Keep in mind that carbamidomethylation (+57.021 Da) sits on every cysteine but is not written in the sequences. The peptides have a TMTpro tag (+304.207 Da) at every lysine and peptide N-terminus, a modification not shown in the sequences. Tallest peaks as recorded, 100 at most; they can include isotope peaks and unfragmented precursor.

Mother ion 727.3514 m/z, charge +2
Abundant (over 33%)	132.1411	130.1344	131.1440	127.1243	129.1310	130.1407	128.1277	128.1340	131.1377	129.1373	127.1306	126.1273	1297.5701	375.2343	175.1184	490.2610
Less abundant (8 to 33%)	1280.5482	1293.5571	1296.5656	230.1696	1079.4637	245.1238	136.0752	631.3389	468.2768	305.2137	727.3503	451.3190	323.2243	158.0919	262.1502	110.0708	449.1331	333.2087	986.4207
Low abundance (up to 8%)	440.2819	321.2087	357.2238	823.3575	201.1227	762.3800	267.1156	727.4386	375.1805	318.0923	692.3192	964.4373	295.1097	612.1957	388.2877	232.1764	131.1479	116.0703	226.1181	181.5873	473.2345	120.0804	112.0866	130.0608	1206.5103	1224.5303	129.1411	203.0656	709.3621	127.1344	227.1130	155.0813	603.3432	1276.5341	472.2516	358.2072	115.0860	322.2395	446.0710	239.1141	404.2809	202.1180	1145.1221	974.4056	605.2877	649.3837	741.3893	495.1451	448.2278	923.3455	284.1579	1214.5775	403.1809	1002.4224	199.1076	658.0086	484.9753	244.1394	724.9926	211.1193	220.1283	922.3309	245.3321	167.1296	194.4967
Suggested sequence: YYMSDDISR
Assignment confidence: 0.99
PTMs: only the fixed ones
Chemical formula: C57[13C]7H97N13[15N]2O21S
Monoisotopic mass: 1452.6880 Da
Intensity explained: 81%
Backbone bonds with an ion: 8 of 8
Order taken from the database: none
Identified fragments: 112.09 Imm-R-NH3, 126.13 reporter ion, 127.12 reporter ion, 127.13 reporter ion, 127.13 reporter ion, 128.13 reporter ion, 128.13 reporter ion, 129.13 reporter ion, 129.14 reporter ion, 129.14 reporter ion, 130.13 reporter ion, 130.14 reporter ion, 131.14 reporter ion, 131.14 reporter ion, 131.15 reporter ion, 132.14 reporter ion, 136.08 Imm-Y, 158.09 y1-NH3, 175.12 y1, 201.12 int. IS, 203.07 int. SD, 244.14 y2-H2O, 245.12 y2-NH3, 262.15 y2, 267.12 int. YM-CO, 295.11 int. YM, 305.21 whole tag, 318.09 int. SDD, 357.22 y3-H2O, 358.21 y3-NH3, 375.23 y3, 403.18 y7-H2O 2+, 440.28 a1, 449.13 int. MSDD, 468.28 b1, 472.25 y4-H2O, 473.23 y4-NH3, 490.26 y4, 603.34 a2, 605.29 y5, 631.34 b2, 692.32 y6, 727.35 precursor 2+, 762.38 b3, 823.36 y7, 964.44 b5, 986.42 y8, 1079.46 b6

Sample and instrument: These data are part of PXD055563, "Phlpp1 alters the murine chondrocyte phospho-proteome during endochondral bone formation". Species: Mus musculus. Sample conditions: material: chondrocytes; extract: total protein (unenriched); fraction: 10. Proteins were cut into peptides with trypsin. These spectra were measured on Orbitrap Fusion Lumos.